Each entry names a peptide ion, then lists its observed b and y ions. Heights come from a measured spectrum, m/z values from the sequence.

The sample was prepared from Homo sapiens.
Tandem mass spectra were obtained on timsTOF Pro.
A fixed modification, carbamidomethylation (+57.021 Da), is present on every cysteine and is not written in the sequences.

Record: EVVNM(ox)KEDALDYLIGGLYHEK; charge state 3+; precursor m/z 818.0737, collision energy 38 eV
{207.111, 1128} y3²⁺
{229.118, 2632} b2
{276.155, 1172} y2
{328.187, 1150} b3
{402.206, 1305} y7²⁺
{413.214, 1571} y3
{442.230, 487} b4
{458.748, 3916} y8²⁺
{515.290, 1504} y9²⁺
{516.737, 1637} b9²⁺
{573.279, 2146} b10²⁺
{576.278, 3452} y4
{589.265, 973} b5
{596.822, 1549} y10²⁺
{630.792, 3628} b11²⁺
{689.362, 1283} y5
{712.324, 2810} b12²⁺
{717.360, 1172} b6
{746.383, 1372} y6
{746.396, 2412} y13²⁺
{768.866, 1062} b13²⁺
{803.405, 9999} y7
{825.408, 2035} b14²⁺
{916.489, 6015} y8
{932.478, 1040} y16²⁺
{961.430, 243} b8
{1020.503, 686} b18²⁺
{1029.573, 1836} y9
{1032.467, 2124} b9
{1063.017, 619} y18²⁺
{1112.551, 1350} y19²⁺
{1145.551, 863} b10
{1192.636, 1372} y10
{1260.578, 1593} b11
{1307.663, 641} y11
{1423.641, 1172} b12
{1536.725, 708} b13

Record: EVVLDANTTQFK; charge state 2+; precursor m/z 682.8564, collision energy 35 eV
{229.118, 6889} b2
{294.181, 3833} y2
{328.187, 9999} b3
{422.240, 2383} y3
{441.271, 1814} b4
{523.287, 4299} y4
{556.298, 1140} b5
{624.335, 4040} y5
{627.335, 2539} b6
{738.378, 5541} y6
{809.415, 4353} y7
{842.425, 2383} b8
{924.442, 6064} y8
{1037.526, 3886} y9
{1071.532, 1969} b10
{1136.595, 3574} y10

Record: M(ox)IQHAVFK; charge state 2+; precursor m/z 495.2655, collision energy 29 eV
{294.181, 8886} y2
{389.185, 9999} b3
{464.287, 7143} y4
{597.281, 6347} b5
{601.346, 8730} y5
{696.350, 1587} b6
{729.404, 6191} y6
{842.488, 8412} y7

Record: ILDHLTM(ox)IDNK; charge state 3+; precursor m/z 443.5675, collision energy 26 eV
{479.261, 3193} b4
{489.267, 7363} y4
{494.250, 6249} y8²⁺
{551.763, 8193} y9²⁺
{608.306, 6664} y10²⁺
{636.302, 8471} y5
{693.393, 9999} b6
{737.350, 7084} y6
{850.434, 4860} y7